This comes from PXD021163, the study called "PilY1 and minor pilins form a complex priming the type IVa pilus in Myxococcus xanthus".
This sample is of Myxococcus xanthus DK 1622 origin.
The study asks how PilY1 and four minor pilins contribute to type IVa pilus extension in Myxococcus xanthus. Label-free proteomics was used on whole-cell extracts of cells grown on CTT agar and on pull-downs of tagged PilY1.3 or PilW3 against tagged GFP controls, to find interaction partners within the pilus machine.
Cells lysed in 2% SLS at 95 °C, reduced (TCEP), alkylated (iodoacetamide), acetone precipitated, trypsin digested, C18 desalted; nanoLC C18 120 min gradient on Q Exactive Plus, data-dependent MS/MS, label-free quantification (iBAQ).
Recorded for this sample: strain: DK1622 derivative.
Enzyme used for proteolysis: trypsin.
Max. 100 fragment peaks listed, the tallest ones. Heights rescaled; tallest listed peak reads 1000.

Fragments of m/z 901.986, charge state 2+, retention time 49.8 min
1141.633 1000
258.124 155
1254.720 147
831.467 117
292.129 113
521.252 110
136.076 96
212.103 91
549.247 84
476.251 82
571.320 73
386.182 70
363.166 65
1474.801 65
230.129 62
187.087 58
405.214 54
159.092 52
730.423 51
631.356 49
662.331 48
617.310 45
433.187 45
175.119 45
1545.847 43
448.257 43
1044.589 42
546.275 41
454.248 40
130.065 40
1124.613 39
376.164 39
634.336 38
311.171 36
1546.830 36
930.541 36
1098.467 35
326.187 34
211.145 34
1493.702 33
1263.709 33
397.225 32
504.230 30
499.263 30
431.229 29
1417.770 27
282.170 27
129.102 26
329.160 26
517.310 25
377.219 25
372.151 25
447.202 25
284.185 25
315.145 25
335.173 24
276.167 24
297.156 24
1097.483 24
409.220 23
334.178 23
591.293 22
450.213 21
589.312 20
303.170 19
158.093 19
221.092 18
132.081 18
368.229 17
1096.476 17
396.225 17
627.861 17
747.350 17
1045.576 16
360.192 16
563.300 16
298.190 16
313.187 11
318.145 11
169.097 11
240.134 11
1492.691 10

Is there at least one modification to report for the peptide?
The answer is no.

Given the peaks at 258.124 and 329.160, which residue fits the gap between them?
Gap: 71.036 | Match: alanine (A) | Residue mass: 71.037

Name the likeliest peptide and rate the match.
- AWAGYLPNVTVNGAITR 0.99

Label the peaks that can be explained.
136.076 imm(Y); 158.093 y1-17; 159.092 imm(W); 175.119 y1; 211.145 internal LP; 212.103 internal PN; 221.092 internal GY; 230.129 a2; 258.124 b2; 276.167 y2; 292.129 internal AGY; 311.171 internal PNV; 315.145 internal WAG; 329.160 b3; 334.178 internal GYL; 386.182 b4; 405.214 internal AGYL; 431.229 internal GYLP; 517.310 y5; 521.252 a5; 549.247 b5; 571.320 y11(2+); 627.861 y12(2+); 631.356 y6; 634.336 a6; 662.331 b6; 730.423 y7; 831.467 y8; 930.541 y9; 1044.589 y10; 1124.613 y11-17; 1141.633 y11; 1254.720 y12; 1417.770 y13; 1474.801 y14; 1545.847 y15